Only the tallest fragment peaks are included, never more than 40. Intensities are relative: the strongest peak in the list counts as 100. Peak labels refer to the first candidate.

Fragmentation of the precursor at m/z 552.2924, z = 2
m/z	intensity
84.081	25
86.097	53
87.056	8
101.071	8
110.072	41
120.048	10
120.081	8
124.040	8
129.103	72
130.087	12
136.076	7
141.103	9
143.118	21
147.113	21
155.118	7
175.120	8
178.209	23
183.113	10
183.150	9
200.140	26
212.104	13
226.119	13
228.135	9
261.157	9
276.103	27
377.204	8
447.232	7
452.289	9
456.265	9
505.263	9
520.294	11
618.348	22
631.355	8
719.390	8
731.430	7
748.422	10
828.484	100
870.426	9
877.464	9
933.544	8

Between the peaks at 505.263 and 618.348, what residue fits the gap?
They sit 113.085 apart, and that matches leucine or isoleucine (L/I) (residue mass 113.084).

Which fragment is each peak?
828.484: y7 | 129.103: y1-H2O | 86.097: L/I immonium | 276.103: b3 | 84.081: K-NH3 immonium | 618.348: y5 | 147.113: y1 | 212.104: b3-CH4SO | 130.087: y1-NH3 | 520.294: precursor-CH4SO 2+ | 505.263: y4 | 452.289: internal-PILQ | 377.204: y3 | 101.071: a2 | 731.430: y6

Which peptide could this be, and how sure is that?
AGM[+15.9949]PILQTEK (near certain)

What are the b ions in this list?
b3.

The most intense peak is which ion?
The peak at m/z 828.484 is assigned to y7, which represents the last 7 residues (PILQTEK), charge 1+.

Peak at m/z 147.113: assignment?
The ion y1 accounts for m/z 147.113: the last residue (K), charge 1+.